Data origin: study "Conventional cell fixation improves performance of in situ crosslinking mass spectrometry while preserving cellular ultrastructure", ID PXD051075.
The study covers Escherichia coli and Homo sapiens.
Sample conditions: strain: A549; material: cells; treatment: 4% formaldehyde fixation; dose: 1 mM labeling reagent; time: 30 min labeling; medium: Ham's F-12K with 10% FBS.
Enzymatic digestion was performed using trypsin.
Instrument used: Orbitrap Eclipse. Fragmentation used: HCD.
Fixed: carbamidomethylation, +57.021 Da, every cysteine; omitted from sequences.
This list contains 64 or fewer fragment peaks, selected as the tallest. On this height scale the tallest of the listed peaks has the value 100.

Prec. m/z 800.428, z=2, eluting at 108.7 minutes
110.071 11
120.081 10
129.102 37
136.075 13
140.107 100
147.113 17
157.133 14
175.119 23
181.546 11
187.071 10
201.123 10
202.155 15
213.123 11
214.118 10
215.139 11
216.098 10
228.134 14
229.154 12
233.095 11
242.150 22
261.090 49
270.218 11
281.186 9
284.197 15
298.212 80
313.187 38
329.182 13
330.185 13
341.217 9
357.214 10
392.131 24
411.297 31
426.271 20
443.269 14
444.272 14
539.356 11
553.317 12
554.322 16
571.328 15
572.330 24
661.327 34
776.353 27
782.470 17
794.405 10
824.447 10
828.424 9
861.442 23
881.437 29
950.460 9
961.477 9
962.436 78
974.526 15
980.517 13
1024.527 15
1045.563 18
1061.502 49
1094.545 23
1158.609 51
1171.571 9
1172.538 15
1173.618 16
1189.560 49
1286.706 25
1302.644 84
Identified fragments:
175.119  y1 +R
661.327  y6
776.353  y7 +D
962.436  y8 +W
1061.502  y9 +V
1189.560  y10 +Q
1302.644  y11 +L
298.212  b2 +IK[Propionyl]
411.297  b3 +L
539.356  b4 +Q
1172.538  y10-NH3
281.186  b2-NH3
270.218  a2
341.217  internal LQV
426.271  internal K[Propionyl]LQ
Sequences that fit:
  IK[Propionyl]LQVWDTAGQER: 90%
Monoisotopic mass: 1598.8417 Da
Share of listed intensity explained: 37%
Bond coverage: 7 of 12
Protein: Ras-related protein Rab-13 (RAB13, P51153)
Position in protein: 57-69
Taxon: Homo sapiens